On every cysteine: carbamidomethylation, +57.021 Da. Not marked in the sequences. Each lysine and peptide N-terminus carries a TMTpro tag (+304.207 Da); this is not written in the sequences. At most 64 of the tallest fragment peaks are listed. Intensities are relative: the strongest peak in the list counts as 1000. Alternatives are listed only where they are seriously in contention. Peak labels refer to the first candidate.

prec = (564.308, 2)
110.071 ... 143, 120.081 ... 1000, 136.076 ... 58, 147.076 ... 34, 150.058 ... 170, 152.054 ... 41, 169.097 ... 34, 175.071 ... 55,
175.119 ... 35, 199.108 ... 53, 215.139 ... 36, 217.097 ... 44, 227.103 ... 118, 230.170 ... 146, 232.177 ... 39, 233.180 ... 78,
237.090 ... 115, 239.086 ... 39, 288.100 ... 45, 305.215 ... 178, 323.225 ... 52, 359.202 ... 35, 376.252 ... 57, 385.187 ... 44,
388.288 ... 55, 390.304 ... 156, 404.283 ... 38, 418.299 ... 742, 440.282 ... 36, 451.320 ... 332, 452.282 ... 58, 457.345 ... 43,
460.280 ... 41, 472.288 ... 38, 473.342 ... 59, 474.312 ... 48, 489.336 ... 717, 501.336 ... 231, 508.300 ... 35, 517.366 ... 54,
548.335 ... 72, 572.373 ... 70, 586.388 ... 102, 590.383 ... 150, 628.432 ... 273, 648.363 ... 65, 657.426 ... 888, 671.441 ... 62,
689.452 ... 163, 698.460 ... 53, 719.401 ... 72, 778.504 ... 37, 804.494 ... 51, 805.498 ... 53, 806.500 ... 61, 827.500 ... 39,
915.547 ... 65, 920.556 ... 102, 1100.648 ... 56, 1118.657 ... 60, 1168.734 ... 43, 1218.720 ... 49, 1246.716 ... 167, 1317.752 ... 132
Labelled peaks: y1 +M at 150.06; y2 +S at 237.09; b1 +I at 418.30; b2 +A at 489.34; b3 +P at 586.39; b4 +A at 657.43; b5 +F at 804.49; a1 at 390.30; int(SS-CO) at 147.08; int(AP) at 169.10; int(SS) at 175.07; imm. F at 120.08; tag ion at 305.22; b5 isotope at 805.50
Interpretation: IAPAFSSM, 0.99
Modified residues: only the fixed ones
Chemical formula: C45[13C]7H83N9[15N]2O14S
Monoisotopic mass: 1126.6017 Da
Cleavages seen: 7 of 7
Neutral mass: 1126.601 Da
Specificity: one end was not made by the enzyme
Order taken from the database: none

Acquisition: Derived from Rattus norvegicus. The peptides result from digestion with trypsin. The instrument in this experiment was Q Exactive HF.